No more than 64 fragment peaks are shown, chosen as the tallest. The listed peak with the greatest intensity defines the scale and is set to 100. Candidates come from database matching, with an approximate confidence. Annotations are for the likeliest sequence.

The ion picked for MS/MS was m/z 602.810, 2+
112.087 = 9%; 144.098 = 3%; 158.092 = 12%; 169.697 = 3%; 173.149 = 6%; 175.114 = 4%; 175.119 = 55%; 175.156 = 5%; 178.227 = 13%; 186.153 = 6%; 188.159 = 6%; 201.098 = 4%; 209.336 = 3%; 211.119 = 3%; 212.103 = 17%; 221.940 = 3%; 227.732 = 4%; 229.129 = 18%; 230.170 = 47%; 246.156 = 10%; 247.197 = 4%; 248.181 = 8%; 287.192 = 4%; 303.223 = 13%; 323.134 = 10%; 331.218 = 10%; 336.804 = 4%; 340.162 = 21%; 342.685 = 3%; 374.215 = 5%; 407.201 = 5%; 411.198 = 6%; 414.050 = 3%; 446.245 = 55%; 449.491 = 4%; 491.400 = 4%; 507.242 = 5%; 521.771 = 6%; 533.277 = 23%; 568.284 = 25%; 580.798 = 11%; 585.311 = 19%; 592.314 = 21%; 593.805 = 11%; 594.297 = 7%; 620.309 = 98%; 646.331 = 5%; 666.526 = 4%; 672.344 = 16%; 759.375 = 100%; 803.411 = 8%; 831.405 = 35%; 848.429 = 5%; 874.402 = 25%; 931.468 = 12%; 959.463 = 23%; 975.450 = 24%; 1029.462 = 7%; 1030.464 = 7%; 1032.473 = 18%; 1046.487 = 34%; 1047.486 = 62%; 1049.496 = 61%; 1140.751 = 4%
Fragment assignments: 175.119 -> y(1), 246.156 -> y(2), 374.215 -> y(3), 585.311 -> y(5), 672.344 -> y(6), 759.375 -> y(7), 874.402 -> y(8), 331.218 -> b(1), 446.245 -> b(2), 533.277 -> b(3), 620.309 -> b(4), 831.405 -> b(6), 959.463 -> b(7), 158.092 -> y(1)-NH3, 229.129 -> y(2)-NH3, 568.284 -> y(5)-NH3, 303.223 -> a(1), 592.314 -> a(4), 803.411 -> a(6), 931.468 -> a(7), 593.805 -> prec-H2O++, 594.297 -> prec-NH3++, 212.103 -> int(PN), 340.162 -> int(PNQ), 411.198 -> int(PNQA), 112.087 -> immonium R-NH3, 230.170 -> cleaved tag
Interpretation: (+229.16)-TDSSPNQAR, probability 99%
Modifications: a TMT 6/10/11-plex tag on the N-terminus
Calculated monoisotopic mass: 1203.6047 Da
Cleavages seen: 7 of 8
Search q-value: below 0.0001
Species: Mus musculus

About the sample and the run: Sample from Mus musculus. The digestion used trypsin. Tandem mass spectra were obtained on Orbitrap Fusion Lumos by means of HCD fragmentation.